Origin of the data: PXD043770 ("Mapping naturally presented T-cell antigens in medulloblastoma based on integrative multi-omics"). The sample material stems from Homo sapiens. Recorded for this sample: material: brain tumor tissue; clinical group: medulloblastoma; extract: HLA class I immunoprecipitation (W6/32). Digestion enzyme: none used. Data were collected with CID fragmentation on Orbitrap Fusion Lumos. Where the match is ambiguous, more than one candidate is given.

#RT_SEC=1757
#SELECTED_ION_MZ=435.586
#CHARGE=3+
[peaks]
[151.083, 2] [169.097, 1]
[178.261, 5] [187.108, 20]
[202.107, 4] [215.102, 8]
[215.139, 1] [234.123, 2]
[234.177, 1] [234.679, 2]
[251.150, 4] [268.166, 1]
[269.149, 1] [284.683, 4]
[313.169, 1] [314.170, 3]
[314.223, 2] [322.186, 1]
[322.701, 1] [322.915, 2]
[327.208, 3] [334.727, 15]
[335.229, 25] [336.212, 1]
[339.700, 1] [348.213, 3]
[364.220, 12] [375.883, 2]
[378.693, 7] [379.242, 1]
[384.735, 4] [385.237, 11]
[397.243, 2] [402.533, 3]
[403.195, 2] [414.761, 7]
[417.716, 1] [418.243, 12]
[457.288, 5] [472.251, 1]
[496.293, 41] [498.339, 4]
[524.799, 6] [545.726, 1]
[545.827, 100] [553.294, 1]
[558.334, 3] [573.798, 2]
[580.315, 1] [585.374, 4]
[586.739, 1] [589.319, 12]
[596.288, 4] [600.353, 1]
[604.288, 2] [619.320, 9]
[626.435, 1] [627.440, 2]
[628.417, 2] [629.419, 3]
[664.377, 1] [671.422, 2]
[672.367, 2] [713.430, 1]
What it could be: {"DVVYALKRQGR": "99%"}
PTMs: none; Monoisotopic mass: 1303.7361 Da; Share of listed intensity explained: 50%; Backbone bonds with an ion: 6 of 10; Protein: Histone H4 (H4C1, P62805); Observed mass: 1303.736 Da; Stretches of unproven order: K7-R11
Marked peaks: y9++ 545.827; y8++ 496.293; a2 187.108; y9+++ 364.220; b2 215.102; y7++ 414.761; b3 314.170; y10+++ 397.243; y6++ 379.242; y5++ 322.701